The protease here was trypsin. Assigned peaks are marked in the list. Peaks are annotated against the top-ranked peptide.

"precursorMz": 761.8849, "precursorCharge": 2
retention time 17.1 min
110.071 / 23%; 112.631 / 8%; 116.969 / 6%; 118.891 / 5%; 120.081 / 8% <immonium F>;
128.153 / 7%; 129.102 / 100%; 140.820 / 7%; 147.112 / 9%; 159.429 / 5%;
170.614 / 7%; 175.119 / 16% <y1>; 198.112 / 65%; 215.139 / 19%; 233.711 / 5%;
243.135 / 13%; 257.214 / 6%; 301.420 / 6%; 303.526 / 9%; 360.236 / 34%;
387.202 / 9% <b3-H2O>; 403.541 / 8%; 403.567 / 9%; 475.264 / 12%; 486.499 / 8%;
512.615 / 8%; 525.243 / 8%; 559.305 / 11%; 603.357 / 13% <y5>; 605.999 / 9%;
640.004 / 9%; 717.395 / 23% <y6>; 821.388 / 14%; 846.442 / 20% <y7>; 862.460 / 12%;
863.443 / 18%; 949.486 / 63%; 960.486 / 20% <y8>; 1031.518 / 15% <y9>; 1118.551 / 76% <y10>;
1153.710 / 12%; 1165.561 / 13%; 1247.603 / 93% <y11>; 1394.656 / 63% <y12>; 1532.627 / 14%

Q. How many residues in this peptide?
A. Peptide length = 13 residues.

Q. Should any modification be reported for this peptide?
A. No, there is none to report.

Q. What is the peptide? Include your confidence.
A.
#1 KFESANENSVNKR - 99%

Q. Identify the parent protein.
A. Eukaryotic translation initiation factor 2A (A0A5K4EYW3), residues 450 to 462 (shared; other genes: 1).

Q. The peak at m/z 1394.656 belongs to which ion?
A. m/z 1394.656 is identified as y12, representing the last 12 residues (FESANENSVNKR), charge 1+.

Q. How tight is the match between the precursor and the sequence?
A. We calculate m/z 761.8841, so the error is +1.1 ppm.

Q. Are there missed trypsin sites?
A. 2, located after K1 and K12.